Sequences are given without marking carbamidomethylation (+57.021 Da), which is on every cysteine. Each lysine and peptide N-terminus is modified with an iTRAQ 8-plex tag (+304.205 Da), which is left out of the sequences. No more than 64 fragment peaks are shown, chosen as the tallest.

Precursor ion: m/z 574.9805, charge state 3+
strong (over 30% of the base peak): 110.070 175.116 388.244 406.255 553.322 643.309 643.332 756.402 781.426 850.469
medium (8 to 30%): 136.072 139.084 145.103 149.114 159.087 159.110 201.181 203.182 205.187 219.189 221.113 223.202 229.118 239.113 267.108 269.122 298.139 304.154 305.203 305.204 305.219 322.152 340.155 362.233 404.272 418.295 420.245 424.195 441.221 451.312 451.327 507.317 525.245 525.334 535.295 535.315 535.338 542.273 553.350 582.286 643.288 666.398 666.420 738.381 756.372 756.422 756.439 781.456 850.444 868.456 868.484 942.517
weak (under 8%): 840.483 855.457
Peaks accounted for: immonium H at 110.070; y1 at 175.116; y3++ at 221.113; LD internal at 229.118; TH internal at 239.113; HE internal at 267.108; b1 at 406.255; y3-NH3 at 424.195; y3 at 441.221; y4-NH3 at 525.245; a2 at 525.334; b2-H2O at 535.315; y4 at 542.273; b2 at 553.322; y5 at 643.309; b3 at 666.420; y6-H2O at 738.381; y6 at 756.402; b4 at 781.426; b5-H2O at 850.469; y7 at 855.457; b5 at 868.484; y8 at 942.517
Possible sequences: {"TFLDSVLTTHER": 0.99}
Modified residues: only the fixed ones | Theoretical neutral mass: 1721.9255 Da | Share of listed intensity explained: 52% | Bonds covered: 10 of 11 | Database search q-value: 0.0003 | Measured neutral mass: 1721.920 Da

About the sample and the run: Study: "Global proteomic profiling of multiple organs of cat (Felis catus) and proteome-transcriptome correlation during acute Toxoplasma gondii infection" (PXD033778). Biological source: Felis catus. Sample conditions: time: 7 days post-infection. Proteolysis: trypsin. Instrument of acquisition: TripleTOF 5600.